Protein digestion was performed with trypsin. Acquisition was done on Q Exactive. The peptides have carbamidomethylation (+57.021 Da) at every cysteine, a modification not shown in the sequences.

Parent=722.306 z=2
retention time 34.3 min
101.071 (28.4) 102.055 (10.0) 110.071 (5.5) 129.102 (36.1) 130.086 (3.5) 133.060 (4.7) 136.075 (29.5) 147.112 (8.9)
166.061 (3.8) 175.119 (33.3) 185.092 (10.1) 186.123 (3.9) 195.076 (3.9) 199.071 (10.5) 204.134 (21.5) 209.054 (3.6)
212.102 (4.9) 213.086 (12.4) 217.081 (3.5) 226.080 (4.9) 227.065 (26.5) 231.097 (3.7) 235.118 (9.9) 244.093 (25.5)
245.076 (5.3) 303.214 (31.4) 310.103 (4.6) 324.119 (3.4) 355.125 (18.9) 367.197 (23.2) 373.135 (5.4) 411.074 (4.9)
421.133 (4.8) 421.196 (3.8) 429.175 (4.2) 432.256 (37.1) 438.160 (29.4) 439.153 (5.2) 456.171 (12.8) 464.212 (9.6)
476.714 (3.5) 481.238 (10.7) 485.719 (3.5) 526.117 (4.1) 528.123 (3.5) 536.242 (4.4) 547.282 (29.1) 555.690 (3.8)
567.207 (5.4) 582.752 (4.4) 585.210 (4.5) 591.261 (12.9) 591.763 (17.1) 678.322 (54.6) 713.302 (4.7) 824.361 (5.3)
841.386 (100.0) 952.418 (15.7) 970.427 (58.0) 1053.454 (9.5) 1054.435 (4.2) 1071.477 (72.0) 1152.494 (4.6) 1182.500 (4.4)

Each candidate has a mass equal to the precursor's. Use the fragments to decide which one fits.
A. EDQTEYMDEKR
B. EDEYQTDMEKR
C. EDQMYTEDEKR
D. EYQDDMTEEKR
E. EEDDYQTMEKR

The answer is A, EDQTEYMDEKR. Matched b and y ion counts: 13 for A, 5 for B, 8 for C, 3 for D and 3 for E.

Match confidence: secure
Fragment ions: 101.07 immonium Q | 102.06 a1 | 136.08 immonium Y | 175.12 y1 | 213.09 int TE-H2O | 217.08 a2 | 227.07 b2-H2O | 231.10 int TE | 244.09 int DQ | 245.08 b2 | 303.21 y2 | 355.13 b3-H2O | 373.14 b3 | 421.20 y6^2 | 432.26 y3 | 456.17 b4-H2O | 476.71 y7-H2O^2 | 485.72 y7^2 | 536.24 y8^2 | 547.28 y4 | 585.21 b5-H2O | 591.26 y9-H2O^2 | 591.76 y9-NH3^2 | 678.32 y5 | 713.30 prec-H2O^2 | 824.36 y6-NH3 | 841.39 y6 | 952.42 y7-H2O | 970.43 y7 | 1071.48 y8 | 1182.50 y9-NH3